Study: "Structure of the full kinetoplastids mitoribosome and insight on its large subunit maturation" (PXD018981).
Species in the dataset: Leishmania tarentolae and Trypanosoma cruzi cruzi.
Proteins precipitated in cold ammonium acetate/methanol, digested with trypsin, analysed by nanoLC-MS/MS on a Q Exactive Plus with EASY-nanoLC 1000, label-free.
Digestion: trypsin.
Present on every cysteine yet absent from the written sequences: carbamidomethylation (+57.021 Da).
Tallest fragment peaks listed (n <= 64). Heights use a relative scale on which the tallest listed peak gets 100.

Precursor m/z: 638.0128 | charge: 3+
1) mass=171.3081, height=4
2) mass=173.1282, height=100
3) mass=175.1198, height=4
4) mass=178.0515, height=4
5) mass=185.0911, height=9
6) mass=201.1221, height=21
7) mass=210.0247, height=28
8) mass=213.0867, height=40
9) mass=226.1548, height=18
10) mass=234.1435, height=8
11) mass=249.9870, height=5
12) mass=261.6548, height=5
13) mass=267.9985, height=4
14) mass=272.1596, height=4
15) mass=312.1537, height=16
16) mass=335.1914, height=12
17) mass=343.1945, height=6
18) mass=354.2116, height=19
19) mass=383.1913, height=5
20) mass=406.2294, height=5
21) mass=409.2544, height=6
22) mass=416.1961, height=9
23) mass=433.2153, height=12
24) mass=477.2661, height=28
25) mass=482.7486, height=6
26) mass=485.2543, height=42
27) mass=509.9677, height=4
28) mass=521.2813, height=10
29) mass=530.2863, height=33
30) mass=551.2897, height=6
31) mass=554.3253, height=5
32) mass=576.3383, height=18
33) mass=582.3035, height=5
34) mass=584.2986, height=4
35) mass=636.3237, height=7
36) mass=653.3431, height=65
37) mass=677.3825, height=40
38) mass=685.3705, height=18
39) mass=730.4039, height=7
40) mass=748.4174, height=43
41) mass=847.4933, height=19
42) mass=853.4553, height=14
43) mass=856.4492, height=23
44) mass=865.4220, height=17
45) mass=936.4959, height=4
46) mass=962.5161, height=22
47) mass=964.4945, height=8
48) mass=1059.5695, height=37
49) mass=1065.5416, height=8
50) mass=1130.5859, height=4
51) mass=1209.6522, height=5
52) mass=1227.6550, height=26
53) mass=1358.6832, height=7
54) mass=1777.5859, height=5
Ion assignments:
a2	173.1282
internal-PD-CO	185.0911
b2	201.1221
internal-PD	213.0867
internal-PK	226.1548
y2	234.1435
internal-VAT	272.1596
internal-PDV	312.1537
y3	335.1914
b6^2+	343.1945
internal-PKQ	354.2116
internal-APDV	383.1913
y4	406.2294
y5	477.2661
internal-PKQM	485.2543
y11-H2O^2+	521.2813
y11^2+	530.2863
b5	554.3253
y6	576.3383
internal-PKQMP	582.3035
internal-PKQMPA	653.3431
y7	677.3825
b6	685.3705
y8-H2O	730.4039
y8	748.4174
y9	847.4933
b8	853.4553
y17^2+	856.4492
y10	962.5161
y11	1059.5695
b10	1065.5416
y12	1130.5859
y13-H2O	1209.6522
y13	1227.6550
y14	1358.6832
ID: SIPKQMPAPDVATVAATSK [99%]
Modified residues: none; Chemical formula: C83H142N22O27S; Calculated mass: 1911.0135 Da; Explained intensity: 84%; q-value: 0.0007; Observed mass: 1911.017 Da; Cleavage: one end was not made by the enzyme